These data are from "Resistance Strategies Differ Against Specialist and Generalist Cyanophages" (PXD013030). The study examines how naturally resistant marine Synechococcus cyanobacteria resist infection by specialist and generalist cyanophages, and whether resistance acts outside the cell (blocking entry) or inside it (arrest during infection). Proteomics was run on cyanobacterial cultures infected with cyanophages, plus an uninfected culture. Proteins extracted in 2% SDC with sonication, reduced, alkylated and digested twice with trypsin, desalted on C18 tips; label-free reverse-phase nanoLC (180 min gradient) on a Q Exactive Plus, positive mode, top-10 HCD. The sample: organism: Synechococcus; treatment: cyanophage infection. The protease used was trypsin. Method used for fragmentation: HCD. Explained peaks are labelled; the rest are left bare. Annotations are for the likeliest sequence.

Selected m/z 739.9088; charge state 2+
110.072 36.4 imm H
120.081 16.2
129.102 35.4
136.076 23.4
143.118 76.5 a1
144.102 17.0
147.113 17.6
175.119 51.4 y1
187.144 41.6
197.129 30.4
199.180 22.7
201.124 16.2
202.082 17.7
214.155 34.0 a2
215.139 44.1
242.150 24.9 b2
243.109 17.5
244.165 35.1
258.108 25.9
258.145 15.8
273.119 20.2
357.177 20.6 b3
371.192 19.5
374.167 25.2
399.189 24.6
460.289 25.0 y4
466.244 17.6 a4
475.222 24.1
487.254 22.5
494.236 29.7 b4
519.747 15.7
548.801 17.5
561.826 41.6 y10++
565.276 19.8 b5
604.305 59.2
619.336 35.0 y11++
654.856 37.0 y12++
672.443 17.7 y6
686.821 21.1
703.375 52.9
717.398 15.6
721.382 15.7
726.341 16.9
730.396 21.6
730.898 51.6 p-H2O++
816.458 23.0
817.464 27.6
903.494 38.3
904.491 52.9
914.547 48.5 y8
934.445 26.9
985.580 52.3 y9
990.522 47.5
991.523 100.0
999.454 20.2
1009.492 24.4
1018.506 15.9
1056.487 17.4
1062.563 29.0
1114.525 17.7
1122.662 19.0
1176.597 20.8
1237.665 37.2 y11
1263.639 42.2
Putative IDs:
  [Carbamidomethyl]-IADHANQLVATIR 0.80